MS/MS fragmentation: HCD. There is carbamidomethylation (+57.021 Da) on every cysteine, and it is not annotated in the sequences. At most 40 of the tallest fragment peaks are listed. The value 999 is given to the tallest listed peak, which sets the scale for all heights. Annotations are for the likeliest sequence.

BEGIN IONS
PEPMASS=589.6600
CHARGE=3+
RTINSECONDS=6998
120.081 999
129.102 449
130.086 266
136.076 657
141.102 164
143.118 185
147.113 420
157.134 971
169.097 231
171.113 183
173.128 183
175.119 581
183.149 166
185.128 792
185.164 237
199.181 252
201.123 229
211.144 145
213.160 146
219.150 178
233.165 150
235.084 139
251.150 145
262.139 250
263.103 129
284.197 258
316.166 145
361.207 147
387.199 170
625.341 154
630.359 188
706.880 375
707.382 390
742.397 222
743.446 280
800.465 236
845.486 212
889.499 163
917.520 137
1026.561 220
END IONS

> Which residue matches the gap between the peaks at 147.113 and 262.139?
It works out to 115.026, which fits aspartate (D) (residue mass 115.027).

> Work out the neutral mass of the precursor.
Subtract 1.00728 from the m/z and multiply the result by 3: 1765.958 Da.

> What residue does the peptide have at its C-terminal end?
It is lysine (K).

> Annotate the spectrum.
[(147.113, "y1 +K"), (262.139, "y2 +D"), (361.207, "y3 +V"), (889.499, "y8"), (1026.561, "y9 +H"), (706.880, "y13++"), (742.397, "y14++ +A"), (185.128, "b2 +AL"), (284.197, "b3 +V"), (129.102, "y1-H2O"), (130.086, "y1-NH3"), (157.134, "a2"), (141.102, "internal AP-CO"), (143.118, "internal VA-CO"), (169.097, "internal AP"), (171.113, "internal VA"), (185.164, "internal LV-CO"), (213.160, "internal LV"), (316.166, "internal PAF"), (120.081, "immonium F"), (707.382, "y13++ 13C")]

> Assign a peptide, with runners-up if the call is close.
ALVAPAFAHTSQVLVDK
Match probability: 0.99
Could also be: none found

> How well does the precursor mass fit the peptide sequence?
-8.2 ppm, based on a calculated m/z of 589.6648.

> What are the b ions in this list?
b2 and b3.

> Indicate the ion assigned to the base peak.
For m/z 120.081, the assignment is immonium F: the immonium ion of phenylalanine.

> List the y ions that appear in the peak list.
y1, y2, y3, y8, y9, y13 and y14.